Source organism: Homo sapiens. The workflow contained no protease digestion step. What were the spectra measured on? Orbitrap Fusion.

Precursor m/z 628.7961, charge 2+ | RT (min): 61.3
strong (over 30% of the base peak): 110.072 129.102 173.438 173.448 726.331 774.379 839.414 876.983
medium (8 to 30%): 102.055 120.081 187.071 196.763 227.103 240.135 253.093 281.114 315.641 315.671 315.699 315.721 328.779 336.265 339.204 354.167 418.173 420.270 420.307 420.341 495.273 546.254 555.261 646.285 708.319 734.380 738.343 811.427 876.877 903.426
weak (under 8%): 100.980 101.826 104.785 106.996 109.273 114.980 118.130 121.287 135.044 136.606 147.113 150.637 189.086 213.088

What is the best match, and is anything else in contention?
[Gln->pyro-Glu]-QEIEKDIHDF (near certain)

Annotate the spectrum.
281.114 [y2+]; 418.173 [y3+]; 646.285 [y5+]; 774.379 [y6+]; 903.426 [y7+]; 354.167 [b3+]; 726.331 [b6+]; 839.414 [b7+]; 546.254 [b9++]; 708.319 [b6-H2O+]; 213.088 [a2+]; 253.093 [internal-HD]; 102.055 [immonium E]; 110.072 [immonium H]; 120.081 [immonium F]

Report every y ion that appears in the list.
y2, y3, y5, y6 and y7.

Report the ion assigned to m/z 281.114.
For m/z 281.114, the assignment is y2+: the last 2 residues (DF), charge 1+.